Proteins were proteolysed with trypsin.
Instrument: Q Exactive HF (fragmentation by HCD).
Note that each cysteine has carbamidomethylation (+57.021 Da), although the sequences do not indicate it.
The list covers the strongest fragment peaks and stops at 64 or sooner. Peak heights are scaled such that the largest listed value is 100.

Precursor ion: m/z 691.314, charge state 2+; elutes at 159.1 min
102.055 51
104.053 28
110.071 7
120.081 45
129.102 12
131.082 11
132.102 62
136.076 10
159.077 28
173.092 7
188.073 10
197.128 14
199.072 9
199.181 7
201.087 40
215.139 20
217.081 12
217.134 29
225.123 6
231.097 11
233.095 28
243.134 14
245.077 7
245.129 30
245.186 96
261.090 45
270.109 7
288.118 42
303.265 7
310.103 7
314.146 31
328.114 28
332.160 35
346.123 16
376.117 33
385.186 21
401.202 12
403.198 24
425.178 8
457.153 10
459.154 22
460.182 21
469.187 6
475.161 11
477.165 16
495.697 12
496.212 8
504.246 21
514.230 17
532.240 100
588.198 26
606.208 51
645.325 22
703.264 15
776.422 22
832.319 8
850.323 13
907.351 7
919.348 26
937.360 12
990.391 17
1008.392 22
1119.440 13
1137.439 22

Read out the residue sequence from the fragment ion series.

A neutral mass of 1380.613 Da follows from the precursor at m/z 691.314 with charge 2+.

y series | from C-terminus | start H2O + H+ (19.018):
y1 132.102: +113.084 = L/I
y2 245.186: +113.084 = L/I
y ion 776.422: +531.236 = a gap, not read here
MH+ exceeds the last y ion by 605.20, corresponding to a gap, not read here

b series, read from the N-terminus, starting from a proton (1.007):
b2 261.090: +260.083 = a gap that may be E + M (this step gives no order)
b3 376.117: +115.027 = D
b4 477.165: +101.048 = T
b5 606.208: +129.043 = E
b6 703.264: +97.056 = P
b7 850.323: +147.059 = F
b8 937.360: +87.037 = S
b9 1008.392: +71.032 = A
b10 1137.439: +129.047 = E
From the last b ion to the whole peptide (MH+, less water): 226.17 = possibly L/I + L/I

Sequence with mass gaps: [gap 260.083]DTEPFSAELL. I and L are not distinguished.

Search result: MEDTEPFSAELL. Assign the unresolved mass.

260.083: ME, 260.083 by calculation
Its calculated mass is 1380.612 Da, and the precursor gives 1380.613.

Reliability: 99%
Peak assignments: 132.102 y1 | 245.186 y2 | 776.422 y7 | 261.090 b2 | 376.117 b3 | 477.165 b4 | 606.208 b5 | 703.264 b6 | 850.323 b7 | 937.360 b8 | 1008.392 b9 | 1137.439 b10 | 459.154 b4-H2O | 588.198 b5-H2O | 832.319 b7-H2O | 919.348 b8-H2O | 990.391 b9-H2O | 1119.440 b10-H2O | 233.095 a2 | 131.082 int. SA-CO | 159.077 int. SA | 173.092 int. AE-CO | 199.072 int. DT-H2O | 201.087 int. AE | 215.139 int. EL-CO | 217.081 int. DT | 217.134 int. PF-CO | 225.123 int. EL-H2O | 231.097 int. TE | 243.134 int. EL | 245.077 int. ED | 245.129 int. PF | 270.109 int. SAE-H2O | 288.118 int. SAE | 328.114 int. EDT-H2O | 332.160 int. PFS | 346.123 int. EDT | 401.202 int. SAEL | 403.198 int. PFSA | 532.240 int. PFSAE | 645.325 int. PFSAEL | 102.055 Imm-E | 104.053 Imm-M | 120.081 Imm-F